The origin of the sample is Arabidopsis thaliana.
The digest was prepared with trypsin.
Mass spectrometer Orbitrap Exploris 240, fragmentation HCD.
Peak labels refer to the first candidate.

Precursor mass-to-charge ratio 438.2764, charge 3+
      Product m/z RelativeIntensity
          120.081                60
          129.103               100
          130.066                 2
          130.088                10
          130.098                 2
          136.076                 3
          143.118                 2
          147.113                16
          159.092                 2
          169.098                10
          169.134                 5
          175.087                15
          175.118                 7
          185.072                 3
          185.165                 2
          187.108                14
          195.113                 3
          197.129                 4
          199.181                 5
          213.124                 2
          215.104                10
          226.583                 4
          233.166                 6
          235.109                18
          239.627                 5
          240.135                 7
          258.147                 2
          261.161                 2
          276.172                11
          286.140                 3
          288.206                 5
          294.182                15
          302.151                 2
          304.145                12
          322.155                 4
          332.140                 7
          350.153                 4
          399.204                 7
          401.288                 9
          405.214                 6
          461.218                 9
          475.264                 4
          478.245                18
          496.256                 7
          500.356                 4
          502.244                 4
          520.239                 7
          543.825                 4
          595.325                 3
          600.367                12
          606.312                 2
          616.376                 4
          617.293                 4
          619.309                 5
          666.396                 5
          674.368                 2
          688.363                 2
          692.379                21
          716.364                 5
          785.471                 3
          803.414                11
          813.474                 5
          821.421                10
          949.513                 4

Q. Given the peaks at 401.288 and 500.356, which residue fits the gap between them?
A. The distance between the peaks is 99.068, which fits the residue mass of valine (V), 99.068.

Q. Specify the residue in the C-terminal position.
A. R, that is, arginine.

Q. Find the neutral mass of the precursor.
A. 1311.807 Da, where the mass equals 3 times (m/z − 1.00728).

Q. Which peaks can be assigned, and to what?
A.
175.118: y_1 +R
288.206: y_2 +I
401.288: y_3 +I
500.356: y_4 +V
543.825: y_9++
600.367: y_10++ +L
666.396: b_6
199.181: a_2
120.081: imm. F

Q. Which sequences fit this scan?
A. ILRPEGFVIIR
Probability correct: 0.99

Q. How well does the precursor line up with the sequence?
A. Theory gives m/z 438.2748; the error is then +3.6 ppm.